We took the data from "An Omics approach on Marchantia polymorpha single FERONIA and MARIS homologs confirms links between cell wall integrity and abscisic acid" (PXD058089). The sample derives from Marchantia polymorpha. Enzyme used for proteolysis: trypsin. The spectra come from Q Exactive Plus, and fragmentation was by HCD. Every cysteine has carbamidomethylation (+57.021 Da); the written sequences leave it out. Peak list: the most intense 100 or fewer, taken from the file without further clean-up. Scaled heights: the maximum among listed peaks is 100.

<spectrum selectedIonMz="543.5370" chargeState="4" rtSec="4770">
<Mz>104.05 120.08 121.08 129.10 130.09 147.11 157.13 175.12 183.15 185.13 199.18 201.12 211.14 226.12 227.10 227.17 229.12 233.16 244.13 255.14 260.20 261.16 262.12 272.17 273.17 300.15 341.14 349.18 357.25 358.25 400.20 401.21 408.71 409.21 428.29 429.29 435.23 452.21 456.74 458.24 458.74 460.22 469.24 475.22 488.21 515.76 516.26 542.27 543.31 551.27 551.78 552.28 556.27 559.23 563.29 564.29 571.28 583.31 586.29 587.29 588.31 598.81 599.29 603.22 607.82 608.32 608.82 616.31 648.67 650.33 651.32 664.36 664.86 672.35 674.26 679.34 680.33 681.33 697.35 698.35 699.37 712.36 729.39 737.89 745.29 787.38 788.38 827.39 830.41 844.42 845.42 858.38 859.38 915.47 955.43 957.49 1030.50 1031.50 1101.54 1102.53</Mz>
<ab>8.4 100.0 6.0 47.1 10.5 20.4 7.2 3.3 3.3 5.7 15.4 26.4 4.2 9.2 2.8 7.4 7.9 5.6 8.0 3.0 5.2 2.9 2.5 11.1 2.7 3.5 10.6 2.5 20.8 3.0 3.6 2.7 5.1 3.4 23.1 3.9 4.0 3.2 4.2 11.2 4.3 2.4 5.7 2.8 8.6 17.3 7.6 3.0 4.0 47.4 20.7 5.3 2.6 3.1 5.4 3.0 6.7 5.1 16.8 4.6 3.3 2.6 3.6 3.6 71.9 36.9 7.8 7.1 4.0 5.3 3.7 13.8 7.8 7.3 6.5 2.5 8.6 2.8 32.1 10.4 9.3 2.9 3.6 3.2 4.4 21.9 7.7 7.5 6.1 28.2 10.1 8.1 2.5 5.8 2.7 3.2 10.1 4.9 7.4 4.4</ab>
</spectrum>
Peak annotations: immonium F = 120.08; immonium F 13C = 121.08; y1-H2O = 129.10; y1-NH3 = 130.09; y1 = 147.11; int LA-CO = 157.13; int PL-CO = 183.15; int LA = 185.13; int LL-CO = 199.18; a2 = 201.12; int PL = 211.14; int PE = 227.10; int LL = 227.17; b2 = 229.12; int FL-CO = 233.16; int DK = 244.13; y2 = 260.20; int FL = 261.16; int NF = 262.12; int LAD = 300.15; int PEN = 341.14; b6^2+ = 349.18; y3 = 357.25; y3 13C = 358.25; y4 = 428.29; y4 13C = 429.29; y8^2+ = 458.24; y8^2+ 13C = 458.74; int KPEN = 469.24; int PENF = 488.21; y9^2+ = 515.76; y9^2+ 13C = 516.26; y10^2+ = 551.27; y10^2+ 13C = 551.78; y10^2+ 13C2 = 552.28; b5 = 583.31; y11-H2O^2+ = 598.81; y11^2+ = 607.82; y11^2+ 13C = 608.32; y11^2+ 13C2 = 608.82; y12^2+ = 664.36; y12^2+ 13C = 664.86; y6 = 672.35; b6-H2O = 679.34; b6-NH3 = 680.33; b6-NH3 13C = 681.33; b6 = 697.35; b6 13C = 698.35; y13^2+ = 737.89; y7 = 787.38; y7 13C = 788.38; b7-NH3 = 827.39; b7 = 844.42; b7 13C = 845.42; y8 = 915.47; y9 = 1030.50; y10 = 1101.54
Potential peptides:
1) DLKPENFLLADKDEDAPLK - near certain, 99%
Chemical formula: C97H155N23O33
Theoretical neutral mass: 2170.1158 Da
Mass error: +1.4 ppm
Explained intensity: 79%
Backbone bonds with an ion: 14 of 18
Residues the ladder does not order: D1-L2, K3-E5, E14-D15